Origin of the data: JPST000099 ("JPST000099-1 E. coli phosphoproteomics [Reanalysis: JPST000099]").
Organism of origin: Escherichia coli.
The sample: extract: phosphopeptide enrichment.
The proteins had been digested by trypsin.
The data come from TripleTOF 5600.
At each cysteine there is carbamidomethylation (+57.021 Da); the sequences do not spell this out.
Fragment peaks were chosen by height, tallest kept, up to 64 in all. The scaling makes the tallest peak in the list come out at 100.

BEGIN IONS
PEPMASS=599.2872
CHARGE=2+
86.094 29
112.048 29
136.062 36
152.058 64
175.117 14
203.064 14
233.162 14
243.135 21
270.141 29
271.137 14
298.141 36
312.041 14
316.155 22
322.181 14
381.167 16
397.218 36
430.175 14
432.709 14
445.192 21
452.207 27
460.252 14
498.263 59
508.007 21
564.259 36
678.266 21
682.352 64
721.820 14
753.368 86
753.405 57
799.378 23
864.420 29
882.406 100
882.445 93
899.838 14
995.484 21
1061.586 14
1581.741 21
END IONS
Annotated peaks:
- y6, 682.352
- y7, 753.368
- y8, 882.406
- y9^2, 498.263
- b2, 203.064
- b3, 316.155
- b4, 445.192
- y8-H2O, 864.420
- y8-H2O^2, 432.709
- b3-H2O, 298.141
- int IE, 243.135
- L/I immonium, 86.094
Sequences that fit:
* DSIEAGDISYK [0.90]
Mass error: +3.1 ppm | Explained intensity: 42% | Bonds covered: 4 of 10 | Species: Escherichia coli